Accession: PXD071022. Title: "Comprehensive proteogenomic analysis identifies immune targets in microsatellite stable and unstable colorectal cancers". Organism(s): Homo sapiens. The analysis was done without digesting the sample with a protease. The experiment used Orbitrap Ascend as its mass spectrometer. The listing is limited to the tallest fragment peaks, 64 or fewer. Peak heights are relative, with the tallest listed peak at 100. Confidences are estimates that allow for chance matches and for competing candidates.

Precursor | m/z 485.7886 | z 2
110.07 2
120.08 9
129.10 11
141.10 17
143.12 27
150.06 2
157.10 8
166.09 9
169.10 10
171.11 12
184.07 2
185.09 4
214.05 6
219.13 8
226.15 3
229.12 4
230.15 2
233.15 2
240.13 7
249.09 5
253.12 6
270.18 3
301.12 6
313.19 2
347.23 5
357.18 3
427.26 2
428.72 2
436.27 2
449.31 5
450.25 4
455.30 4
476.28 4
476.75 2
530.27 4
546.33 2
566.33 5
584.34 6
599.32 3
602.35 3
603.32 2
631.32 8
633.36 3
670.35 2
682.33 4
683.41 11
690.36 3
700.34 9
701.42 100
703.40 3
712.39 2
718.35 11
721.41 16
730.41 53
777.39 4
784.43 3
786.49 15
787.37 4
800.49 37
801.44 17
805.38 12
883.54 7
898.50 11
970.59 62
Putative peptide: SPPKRVSSL
Match probability: 90%
Error: +2.0 ppm
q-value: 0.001
Protein match: Protein FAM53C (FAM53C, Q9NYF3)
Marked peaks: a(2)+ = 157.10, b(2)+ = 185.09, y(2)+ = 219.13, y(7)+ = 786.49, y(8)+ = 883.54
Probable second peptide in the scan: APAPSKGQTL [z=2] - b(2)+ = 169.10, y(2)+ = 233.15, b(3)+ = 240.13, y(5)+ = 546.33, y(6)+ = 633.36, y(7)+ = 730.41, y(9)+ = 898.50